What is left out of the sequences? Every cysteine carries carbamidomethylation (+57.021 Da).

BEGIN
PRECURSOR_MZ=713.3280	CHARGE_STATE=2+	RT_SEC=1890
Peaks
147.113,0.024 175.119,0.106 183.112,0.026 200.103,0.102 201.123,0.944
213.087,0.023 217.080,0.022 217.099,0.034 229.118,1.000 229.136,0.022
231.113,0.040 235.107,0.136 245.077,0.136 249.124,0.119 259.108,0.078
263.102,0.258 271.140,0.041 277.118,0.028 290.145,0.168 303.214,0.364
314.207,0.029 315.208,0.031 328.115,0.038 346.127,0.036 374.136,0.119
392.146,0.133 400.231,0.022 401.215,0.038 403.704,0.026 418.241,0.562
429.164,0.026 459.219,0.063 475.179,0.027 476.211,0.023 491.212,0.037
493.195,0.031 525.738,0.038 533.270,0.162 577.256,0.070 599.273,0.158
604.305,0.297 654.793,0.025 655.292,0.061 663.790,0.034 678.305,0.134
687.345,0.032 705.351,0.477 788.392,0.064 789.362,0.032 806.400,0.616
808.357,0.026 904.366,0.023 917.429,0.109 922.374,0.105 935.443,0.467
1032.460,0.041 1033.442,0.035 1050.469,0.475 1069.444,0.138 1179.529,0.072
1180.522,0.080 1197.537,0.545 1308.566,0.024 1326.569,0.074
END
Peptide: VEFDETTADDRK [confident, 99%]
PTMs: none
Error: -0.4 ppm
Matched intensity: 86%
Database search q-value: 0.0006
Neutral mass: 1424.641 Da
Termini: one end was not made by the enzyme
Order taken from the database: none
Fragment ions:
147.113 y1
303.214 y2
418.241 y3
533.270 y4
604.305 y5
705.351 y6
806.400 y7
403.704 y7 2+
935.443 y8
1050.469 y9
525.738 y9 2+
1197.537 y10
599.273 y10 2+
1326.569 y11
663.790 y11 2+
229.118 b2
491.212 b4
400.231 y3-H2O
401.215 y3-NH3
687.345 y6-H2O
788.392 y7-H2O
917.429 y8-H2O
459.219 y8-H2O 2+
1032.460 y9-H2O
1033.442 y9-NH3
1179.529 y10-H2O
1308.566 y11-H2O
654.793 y11-H2O 2+
201.123 a2
217.080 internal DE-CO
235.107 internal FD-CO
245.077 internal DE
249.124 internal EF-CO
259.108 internal EF-H2O
263.102 internal FD
277.118 internal EF
328.115 internal DET-H2O
346.127 internal DET
374.136 internal EFD-H2O
392.146 internal EFD
493.195 internal FDET
1180.522 y10-H2O isotope

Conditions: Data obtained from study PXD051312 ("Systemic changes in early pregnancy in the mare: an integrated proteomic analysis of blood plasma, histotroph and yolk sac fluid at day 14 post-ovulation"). The sample was sourced from Equus caballus. Enzymatic digestion was performed using trypsin. Fragmentation method: HCD.